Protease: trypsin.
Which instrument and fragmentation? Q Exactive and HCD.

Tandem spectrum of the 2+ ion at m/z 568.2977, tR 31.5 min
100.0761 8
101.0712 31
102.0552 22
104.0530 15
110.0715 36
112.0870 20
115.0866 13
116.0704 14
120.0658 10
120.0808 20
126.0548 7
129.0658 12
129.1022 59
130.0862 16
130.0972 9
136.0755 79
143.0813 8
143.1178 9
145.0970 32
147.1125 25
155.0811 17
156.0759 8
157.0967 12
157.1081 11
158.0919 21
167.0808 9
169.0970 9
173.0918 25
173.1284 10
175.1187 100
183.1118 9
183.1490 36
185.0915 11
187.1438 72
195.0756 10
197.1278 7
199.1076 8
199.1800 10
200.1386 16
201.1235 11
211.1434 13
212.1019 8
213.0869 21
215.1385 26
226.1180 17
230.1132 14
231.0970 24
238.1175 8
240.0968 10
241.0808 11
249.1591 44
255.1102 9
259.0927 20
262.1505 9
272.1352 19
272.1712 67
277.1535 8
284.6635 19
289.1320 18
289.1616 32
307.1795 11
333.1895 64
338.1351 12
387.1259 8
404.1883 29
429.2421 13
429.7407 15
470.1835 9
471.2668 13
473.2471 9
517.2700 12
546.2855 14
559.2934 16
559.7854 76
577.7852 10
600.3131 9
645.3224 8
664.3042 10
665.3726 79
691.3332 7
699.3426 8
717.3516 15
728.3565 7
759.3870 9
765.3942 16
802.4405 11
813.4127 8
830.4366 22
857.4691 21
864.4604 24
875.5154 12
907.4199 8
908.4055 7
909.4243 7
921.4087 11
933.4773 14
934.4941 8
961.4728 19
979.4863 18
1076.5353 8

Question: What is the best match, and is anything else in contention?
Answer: RDVGTSTLMR (confident)

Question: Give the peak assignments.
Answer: y1+ = 175.1187, y7+ = 765.3942, y8+ = 864.4604, y9+ = 979.4863, b2+ = 272.1352, b7+ = 717.3516, b8+ = 830.4366, b9+ = 961.4728, y1-H2O+ = 157.1081, y1-NH3+ = 158.0919, y2-NH3+ = 289.1320, b2-NH3+ = 255.1102, b7-H2O+ = 699.3426, b8-NH3+ = 813.4127, a8+ = 802.4405, a9+ = 933.4773, parent-H2O++ = 559.2934, parent-NH3++ = 559.7854, imm. M = 104.0530, imm. R-NH3 = 112.0870

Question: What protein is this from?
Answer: Protein Shroom (Shrm, A1Z9P3), residues 1360 to 1369 (shared; other genes: 1).

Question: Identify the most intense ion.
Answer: That's y1+ at m/z 175.1187, in other words the last residue (R), charge 1+.

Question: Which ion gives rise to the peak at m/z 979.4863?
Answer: The signal at m/z 979.4863 is annotated y9+: the last 9 residues (DVGTSTLMR), charge 1+.

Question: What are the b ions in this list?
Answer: b2, b7, b8 and b9.